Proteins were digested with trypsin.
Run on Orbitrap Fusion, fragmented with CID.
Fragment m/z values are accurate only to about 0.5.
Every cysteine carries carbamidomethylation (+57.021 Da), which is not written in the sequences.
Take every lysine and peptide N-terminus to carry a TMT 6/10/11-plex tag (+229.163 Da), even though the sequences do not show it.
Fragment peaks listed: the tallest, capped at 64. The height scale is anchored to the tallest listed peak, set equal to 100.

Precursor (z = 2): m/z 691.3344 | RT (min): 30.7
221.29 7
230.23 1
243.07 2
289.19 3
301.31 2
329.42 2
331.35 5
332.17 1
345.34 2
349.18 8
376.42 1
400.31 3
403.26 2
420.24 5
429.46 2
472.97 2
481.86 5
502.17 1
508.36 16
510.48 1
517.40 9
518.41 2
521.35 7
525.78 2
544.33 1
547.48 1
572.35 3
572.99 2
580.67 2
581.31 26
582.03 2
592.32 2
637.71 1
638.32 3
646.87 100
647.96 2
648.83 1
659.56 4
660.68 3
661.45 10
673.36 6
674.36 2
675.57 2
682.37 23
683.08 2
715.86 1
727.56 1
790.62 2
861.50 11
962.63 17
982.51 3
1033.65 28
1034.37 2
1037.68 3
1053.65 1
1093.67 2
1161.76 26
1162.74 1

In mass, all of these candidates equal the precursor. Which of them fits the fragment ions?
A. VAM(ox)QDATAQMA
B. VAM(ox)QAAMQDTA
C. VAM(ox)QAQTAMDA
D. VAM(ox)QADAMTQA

A. Ion types: b and y; matched: 16 for A, 6 for B, 7 for C and 8 for D.

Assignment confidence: high
Peak annotations:
221.29  y2
301.31  a1
331.35  y3-H2O
349.18  y3
400.31  b2
420.24  y4
521.35  y5
675.57  b4
682.37  prec-H2O++
861.50  b6
962.63  b7
982.51  y9
1033.65  b8
1161.76  b9
1162.74  b9 iso1